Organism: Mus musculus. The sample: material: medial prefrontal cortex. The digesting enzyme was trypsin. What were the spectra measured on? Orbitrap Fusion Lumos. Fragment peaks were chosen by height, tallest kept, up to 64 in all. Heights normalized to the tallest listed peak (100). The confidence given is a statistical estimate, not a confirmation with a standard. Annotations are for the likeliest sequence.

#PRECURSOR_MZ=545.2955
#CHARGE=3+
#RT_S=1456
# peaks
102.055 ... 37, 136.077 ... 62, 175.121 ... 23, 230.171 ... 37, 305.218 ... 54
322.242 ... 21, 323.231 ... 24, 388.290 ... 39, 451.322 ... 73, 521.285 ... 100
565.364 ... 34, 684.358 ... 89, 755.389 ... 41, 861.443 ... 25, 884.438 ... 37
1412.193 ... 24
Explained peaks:
451.322	y1 +K(tmtpro)
565.364	y2 +N
521.285	b2 +(tmtpro)-TD
684.358	b3 +Y
755.389	b4 +A
884.438	b5 +E
102.055	immonium E
136.077	immonium Y
305.218	tag ion
Interpretation: (tmtpro)-TDYAENANK(tmtpro) [firm, 99%]
Mods: a TMTpro tag on the N-terminus and a TMTpro tag on K9
Precursor error: +2.6 ppm
Bonds covered: 6 of 8
Protein match: Tomoregulin-2 (Tmeff2, Q9QYM9)
Position in protein: 245-253
Residues whose order the peaks leave open: T1-D2, N6-A7